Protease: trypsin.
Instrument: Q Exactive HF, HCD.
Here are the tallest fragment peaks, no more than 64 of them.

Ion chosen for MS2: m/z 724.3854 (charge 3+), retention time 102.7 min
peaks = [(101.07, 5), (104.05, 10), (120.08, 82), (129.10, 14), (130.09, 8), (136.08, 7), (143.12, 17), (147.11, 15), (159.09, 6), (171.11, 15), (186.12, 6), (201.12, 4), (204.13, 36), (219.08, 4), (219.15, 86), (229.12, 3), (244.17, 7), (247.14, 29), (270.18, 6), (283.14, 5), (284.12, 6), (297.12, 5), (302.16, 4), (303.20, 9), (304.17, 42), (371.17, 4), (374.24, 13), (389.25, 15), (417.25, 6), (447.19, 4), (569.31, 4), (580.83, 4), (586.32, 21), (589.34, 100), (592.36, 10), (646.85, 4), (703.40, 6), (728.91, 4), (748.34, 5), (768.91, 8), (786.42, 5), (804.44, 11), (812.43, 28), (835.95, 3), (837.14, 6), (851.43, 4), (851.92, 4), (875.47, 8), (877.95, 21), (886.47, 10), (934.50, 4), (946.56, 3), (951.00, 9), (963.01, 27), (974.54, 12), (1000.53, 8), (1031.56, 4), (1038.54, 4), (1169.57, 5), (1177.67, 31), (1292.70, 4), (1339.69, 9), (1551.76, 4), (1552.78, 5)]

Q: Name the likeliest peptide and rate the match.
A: FVGLMSMIDPPRAAVPDAVGK 0.99

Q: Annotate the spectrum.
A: 147.11 y1 +K, 204.13 y2 +G, 303.20 y3 +V, 374.24 y4 +A, 586.32 y6 +PD, 1177.67 y12, 589.34 y12²⁺, 1292.70 y13 +D, 646.85 y13²⁺, 703.40 y14²⁺ +I, 768.91 y15²⁺ +M, 812.43 y16²⁺ +S, 877.95 y17²⁺ +M, 934.50 y18²⁺ +L, 963.01 y19²⁺ +G, 247.14 b2 +FV, 304.17 b3 +G, 417.25 b4 +L, 129.10 y1-H2O, 130.09 y1-NH3, 186.12 y2-H2O, 580.83 y12-NH3²⁺, 219.15 a2, 389.25 a4, 143.12 int(GL-CO), 171.11 int(GL), 201.12 int(ID-CO), 219.08 int(MS), 229.12 int(ID), 270.18 int(VGL), 302.16 int(GLM), 447.19 int(SMID), 592.36 int(PPRAAV), 104.05 immonium M, 120.08 immonium F